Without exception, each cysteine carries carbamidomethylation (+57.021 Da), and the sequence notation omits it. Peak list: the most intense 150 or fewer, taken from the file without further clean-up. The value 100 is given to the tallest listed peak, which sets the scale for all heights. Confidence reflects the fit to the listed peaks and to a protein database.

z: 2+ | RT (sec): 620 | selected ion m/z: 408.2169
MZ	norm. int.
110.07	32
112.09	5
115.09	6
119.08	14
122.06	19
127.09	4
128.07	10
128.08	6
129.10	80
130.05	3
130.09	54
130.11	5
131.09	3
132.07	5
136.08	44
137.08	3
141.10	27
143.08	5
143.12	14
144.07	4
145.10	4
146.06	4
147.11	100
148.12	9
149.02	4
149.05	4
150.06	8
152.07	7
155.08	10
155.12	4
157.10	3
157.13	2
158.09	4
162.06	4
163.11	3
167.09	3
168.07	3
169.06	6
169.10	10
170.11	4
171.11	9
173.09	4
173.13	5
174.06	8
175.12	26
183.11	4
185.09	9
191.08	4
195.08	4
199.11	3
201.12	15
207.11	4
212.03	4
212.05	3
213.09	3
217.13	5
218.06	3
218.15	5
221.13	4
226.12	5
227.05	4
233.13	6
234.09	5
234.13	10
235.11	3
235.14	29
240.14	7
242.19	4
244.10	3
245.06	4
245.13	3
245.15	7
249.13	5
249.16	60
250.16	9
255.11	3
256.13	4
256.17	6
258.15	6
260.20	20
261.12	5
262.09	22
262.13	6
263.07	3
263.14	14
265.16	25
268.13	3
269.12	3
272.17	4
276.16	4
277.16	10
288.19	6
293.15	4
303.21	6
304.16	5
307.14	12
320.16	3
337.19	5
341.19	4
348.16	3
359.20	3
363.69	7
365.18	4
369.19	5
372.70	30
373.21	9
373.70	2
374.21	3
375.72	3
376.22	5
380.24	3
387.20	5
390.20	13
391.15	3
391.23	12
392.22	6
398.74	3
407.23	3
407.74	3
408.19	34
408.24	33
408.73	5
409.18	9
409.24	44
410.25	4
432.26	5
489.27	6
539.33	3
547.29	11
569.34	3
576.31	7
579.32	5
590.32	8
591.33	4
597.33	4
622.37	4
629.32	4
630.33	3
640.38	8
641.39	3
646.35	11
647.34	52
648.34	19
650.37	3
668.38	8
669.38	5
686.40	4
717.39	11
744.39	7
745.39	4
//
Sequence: APGTVNEK, probability 99%
Monoisotopic mass: 814.4185 Da; Mass error: +0.9 ppm; Matched intensity: 31%; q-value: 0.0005; Measured neutral mass: 814.419 Da; Residues the ladder does not order: none
Interpreted peaks: 129.10 (y_1-H2O), 130.09 (y_1-NH3), 130.11 (y_1-H2O isotope), 141.10 (a_2), 147.11 (y_1), 148.12 (y_1 isotope), 169.10 (b_2), 226.12 (b_3), 256.13 (int(PGT)), 258.15 (y_2-H2O), 276.16 (y_2), 363.69 (y_7-H2O 2+), 372.70 (y_7 2+), 390.20 (y_3), 489.27 (y_4), 590.32 (y_5), 591.33 (y_5 isotope), 647.34 (y_6), 648.34 (y_6 isotope), 744.39 (y_7), 745.39 (y_7 isotope)

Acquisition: Proteolysis: trypsin. The peptide ions were fragmented by HCD; the mass spectrometer was Q Exactive HF-X.